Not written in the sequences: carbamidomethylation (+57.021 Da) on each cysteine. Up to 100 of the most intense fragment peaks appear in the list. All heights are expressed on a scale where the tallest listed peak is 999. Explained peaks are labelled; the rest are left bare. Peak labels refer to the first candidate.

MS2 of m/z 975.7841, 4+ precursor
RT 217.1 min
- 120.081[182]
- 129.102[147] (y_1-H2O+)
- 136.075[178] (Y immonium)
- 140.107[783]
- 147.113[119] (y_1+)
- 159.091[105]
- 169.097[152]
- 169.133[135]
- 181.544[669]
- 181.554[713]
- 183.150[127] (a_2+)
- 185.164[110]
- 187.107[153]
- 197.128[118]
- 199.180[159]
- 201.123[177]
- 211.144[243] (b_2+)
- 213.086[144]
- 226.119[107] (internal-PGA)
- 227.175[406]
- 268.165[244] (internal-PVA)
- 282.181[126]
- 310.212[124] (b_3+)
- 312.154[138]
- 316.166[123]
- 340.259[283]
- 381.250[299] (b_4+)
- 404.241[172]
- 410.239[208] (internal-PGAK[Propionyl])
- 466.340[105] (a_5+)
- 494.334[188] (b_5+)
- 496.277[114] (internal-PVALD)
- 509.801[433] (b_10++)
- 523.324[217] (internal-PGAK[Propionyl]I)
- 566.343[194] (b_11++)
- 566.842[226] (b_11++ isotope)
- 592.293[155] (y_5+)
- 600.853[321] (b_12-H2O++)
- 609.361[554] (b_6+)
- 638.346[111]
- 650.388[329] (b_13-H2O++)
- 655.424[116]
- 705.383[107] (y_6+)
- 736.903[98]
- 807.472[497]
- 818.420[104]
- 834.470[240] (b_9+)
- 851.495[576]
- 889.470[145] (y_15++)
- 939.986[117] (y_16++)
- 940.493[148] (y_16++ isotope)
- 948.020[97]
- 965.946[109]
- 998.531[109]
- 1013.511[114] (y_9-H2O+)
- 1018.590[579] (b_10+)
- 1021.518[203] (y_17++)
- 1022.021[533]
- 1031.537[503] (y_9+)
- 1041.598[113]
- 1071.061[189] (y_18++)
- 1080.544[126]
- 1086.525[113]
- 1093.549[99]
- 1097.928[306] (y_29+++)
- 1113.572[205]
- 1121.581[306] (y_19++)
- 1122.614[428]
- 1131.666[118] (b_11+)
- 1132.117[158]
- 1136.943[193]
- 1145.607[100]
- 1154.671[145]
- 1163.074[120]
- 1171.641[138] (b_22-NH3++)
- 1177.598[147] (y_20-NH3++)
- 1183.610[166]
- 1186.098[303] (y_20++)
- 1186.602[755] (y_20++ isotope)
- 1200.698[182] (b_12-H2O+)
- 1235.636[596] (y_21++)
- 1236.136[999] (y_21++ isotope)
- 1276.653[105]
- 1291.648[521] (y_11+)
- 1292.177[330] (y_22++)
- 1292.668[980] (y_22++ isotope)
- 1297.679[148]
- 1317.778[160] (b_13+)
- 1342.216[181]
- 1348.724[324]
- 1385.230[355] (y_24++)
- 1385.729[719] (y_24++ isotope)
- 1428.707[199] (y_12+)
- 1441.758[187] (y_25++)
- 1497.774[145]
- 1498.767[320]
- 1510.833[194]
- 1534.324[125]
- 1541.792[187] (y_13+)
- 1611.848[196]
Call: LPVALDPGAK[Propionyl]ISVIVETVYTHVLHPYPTQITQSEK, 0.90
PTMs: propionylation on K10
Calculated monoisotopic mass: 3899.1084 Da
Precursor error: -0.3 ppm
Share of listed intensity explained: 57%
Bond coverage: 23 of 34
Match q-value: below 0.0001
Source protein: Dolichyl-diphosphooligosaccharide--protein glycosyltransferase subunit 1 (RPN1, P04843)
Taxon: Homo sapiens
Precursor neutral mass: 3899.107 Da
Order taken from the database: L1-P2, P7-A9, S12-V13, H21-V22, P25-Y26, P27-Q29, T31-E34

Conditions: Species in the dataset: Escherichia coli and Homo sapiens. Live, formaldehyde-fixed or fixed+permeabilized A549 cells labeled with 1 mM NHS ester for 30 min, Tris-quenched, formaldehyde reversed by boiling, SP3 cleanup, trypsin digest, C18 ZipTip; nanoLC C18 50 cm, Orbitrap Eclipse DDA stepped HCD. Conditions of this sample: strain: A549; material: cells; treatment: no fixation; dose: 1 mM labeling reagent; time: 30 min labeling; medium: Ham's F-12K with 10% FBS. The proteins underwent trypsin digestion. These are HCD spectra acquired on Orbitrap Eclipse.